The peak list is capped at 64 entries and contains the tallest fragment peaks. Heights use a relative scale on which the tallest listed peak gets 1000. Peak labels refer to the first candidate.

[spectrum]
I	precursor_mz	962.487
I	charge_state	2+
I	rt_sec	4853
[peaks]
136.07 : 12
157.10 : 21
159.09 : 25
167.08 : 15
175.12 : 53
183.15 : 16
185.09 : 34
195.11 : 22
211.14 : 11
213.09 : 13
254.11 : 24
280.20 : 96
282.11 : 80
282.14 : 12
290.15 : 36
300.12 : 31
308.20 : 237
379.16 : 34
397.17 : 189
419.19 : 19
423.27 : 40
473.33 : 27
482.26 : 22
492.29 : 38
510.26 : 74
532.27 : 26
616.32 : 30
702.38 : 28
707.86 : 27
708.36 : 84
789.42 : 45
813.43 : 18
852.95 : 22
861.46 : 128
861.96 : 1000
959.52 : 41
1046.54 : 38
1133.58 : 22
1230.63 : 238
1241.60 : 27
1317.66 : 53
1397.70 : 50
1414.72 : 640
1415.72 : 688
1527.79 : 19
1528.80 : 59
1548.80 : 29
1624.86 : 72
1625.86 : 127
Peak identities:
175.12,y1
290.15,y2
419.19,y3
532.27,y4
702.38,y6
789.42,y7
959.52,y9
1046.54,y10
1133.58,y11
1230.63,y12
1317.66,y13
1414.72,y14
707.86,y14^2+
1527.79,y15
1624.86,y16
861.46,y17^2+
300.12,b3
397.17,b4
510.26,b5
1397.70,y14-17
852.95,y17-17^2+
282.11,b3-18
379.16,b4-18
482.26,a5
157.10,internal-SP-28
167.08,internal-SP-18
183.15,internal-PL-28
185.09,internal-SP
195.11,internal-PP
211.14,internal-PL
282.14,internal-SPP
308.20,internal-PPL
1415.72,y14 M+1
1625.86,y16 M+1
Candidate sequences:
#1 DSPPLPSPSSGLSGLLEDR	0.99
Elemental formula: C82H134N22O31 | Monoisotopic mass: 1922.9585 Da | Matched intensity: 68% | Backbone bonds with an ion: 15 of 18 | Taxon: Sordaria macrospora

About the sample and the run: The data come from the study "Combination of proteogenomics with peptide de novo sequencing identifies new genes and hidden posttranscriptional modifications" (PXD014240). Sample species: Sordaria macrospora. Sample details: strain: R19027 (wild type); genotype: wild type; genome: PRJNA391581; material: mycelium; time: 7 days; medium: BMM liquid medium; method: trypsin digestion, pH 8. The protease here was trypsin.